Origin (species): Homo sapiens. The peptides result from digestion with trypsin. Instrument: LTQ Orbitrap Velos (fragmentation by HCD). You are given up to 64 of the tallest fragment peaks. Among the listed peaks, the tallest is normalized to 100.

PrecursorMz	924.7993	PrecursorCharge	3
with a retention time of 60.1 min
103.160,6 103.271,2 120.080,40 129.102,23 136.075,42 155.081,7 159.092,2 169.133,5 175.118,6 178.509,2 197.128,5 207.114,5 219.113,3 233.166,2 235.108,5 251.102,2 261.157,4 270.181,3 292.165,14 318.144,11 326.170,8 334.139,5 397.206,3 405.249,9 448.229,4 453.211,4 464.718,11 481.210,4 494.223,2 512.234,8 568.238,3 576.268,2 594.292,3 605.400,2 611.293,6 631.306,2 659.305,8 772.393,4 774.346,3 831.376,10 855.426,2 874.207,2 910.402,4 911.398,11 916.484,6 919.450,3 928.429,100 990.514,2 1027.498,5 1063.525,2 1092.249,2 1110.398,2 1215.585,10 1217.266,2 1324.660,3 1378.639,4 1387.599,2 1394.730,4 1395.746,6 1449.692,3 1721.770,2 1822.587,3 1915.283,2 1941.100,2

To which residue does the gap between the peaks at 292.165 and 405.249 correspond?
The separation is 113.084, consistent with leucine or isoleucine (L/I) at residue mass 113.084.

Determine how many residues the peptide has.
Its length is 23 residues.

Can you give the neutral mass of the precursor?
2771.376 Da [(m/z − 1.00728) × 3].

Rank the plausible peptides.
YKIPVEADFLFAYSTVPGYYSWR (prob. 99%)

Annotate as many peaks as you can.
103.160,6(unknown) 103.271,2(unknown) 120.080,40(imm. F) 129.102,23(unknown) 136.075,42(imm. Y) 155.081,7(int(PG)) 159.092,2(imm. W) 169.133,5(int(PV-28)) 175.118,6(y1) 178.509,2(unknown) 197.128,5(int(PV)) 207.114,5(int(AY-28)) 219.113,3(int(FA)) 233.166,2(int(FL-28)) 235.108,5(int(AY)) 251.102,2(int(YS)) 261.157,4(int(FL)) 270.181,3(unknown) 292.165,14(b2) 318.144,11(int(PGY)) 326.170,8(int(PVE)) 334.139,5(int(ADF)) 397.206,3(int(PVEA)) 405.249,9(b3) 448.229,4(y3) 453.211,4(unknown) 464.718,11(y7(2+)) 481.210,4(int(PGYY)) 494.223,2(unknown) 512.234,8(int(PVEAD)) 568.238,3(int(PGYYS)) 576.268,2(unknown) 594.292,3(unknown) 605.400,2(unknown) 611.293,6(y4) 631.306,2(unknown) 659.305,8(int(PVEADF)) 772.393,4(unknown) 774.346,3(unknown) 831.376,10(y6) 855.426,2(y14(2+)) 874.207,2(unknown) 910.402,4(unknown) 911.398,11(y7-17) 916.484,6(unknown) 919.450,3(unknown) 928.429,100(y7) 990.514,2(unknown) 1027.498,5(y8) 1063.525,2(unknown) 1092.249,2(unknown) 1110.398,2(unknown) 1215.585,10(y10) 1217.266,2(unknown) 1324.660,3(unknown) 1378.639,4(y11) 1387.599,2(unknown) 1394.730,4(b12) 1395.746,6(unknown) 1449.692,3(unknown) 1721.770,2(unknown) 1822.587,3(unknown) 1915.283,2(unknown) 1941.100,2(unknown)

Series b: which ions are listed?
b2, b3 and b12.